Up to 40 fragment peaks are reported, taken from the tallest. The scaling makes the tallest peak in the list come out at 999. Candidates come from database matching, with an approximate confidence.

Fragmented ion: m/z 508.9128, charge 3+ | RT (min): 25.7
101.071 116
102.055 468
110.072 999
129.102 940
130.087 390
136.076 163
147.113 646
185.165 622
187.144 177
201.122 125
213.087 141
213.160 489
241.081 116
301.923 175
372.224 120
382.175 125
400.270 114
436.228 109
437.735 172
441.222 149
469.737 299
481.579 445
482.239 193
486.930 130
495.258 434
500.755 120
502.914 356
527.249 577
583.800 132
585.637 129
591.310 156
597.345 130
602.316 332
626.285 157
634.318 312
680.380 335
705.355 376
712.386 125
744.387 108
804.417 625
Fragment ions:
597.345 → y5
744.387 → y6 +M[+15.9949]
441.222 → y7(2+) +H
469.737 → y8(2+) +G
527.249 → y9(2+) +D
583.800 → y10(2+) +L
634.318 → y11(2+) +T
437.735 → y8-CH4SO(2+)
602.316 → y11-CH4SO(2+)
241.081 → b2-NH3
626.285 → b6-H2O
382.175 → b7-H2O(2+)
101.071 → a1
502.914 → precursor-H2O(3+)
102.055 → Imm-E
110.072 → Imm-H
Top candidate: QETLDGHM[+15.9949]VVRSH
Confidence: 98%
Alternative assignments: none in contention
Calculated monoisotopic mass: 1523.7151 Da | Matched intensity: 38% | Cleavages seen: 7 of 12 | Organism: Mus musculus | Specificity: one end was not made by the enzyme | Order not shown by the fragments: Q1-E2, V9-H13

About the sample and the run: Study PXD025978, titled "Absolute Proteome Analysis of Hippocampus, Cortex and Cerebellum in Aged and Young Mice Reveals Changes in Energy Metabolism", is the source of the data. Species sampled: Mus musculus. Recorded for this sample: strain: C57BL/10J; extract: SDS lysate, MED FASP LysC and trypsin digest. Protease used: trypsin. Tandem mass spectra were obtained on Q Exactive HF by means of HCD fragmentation.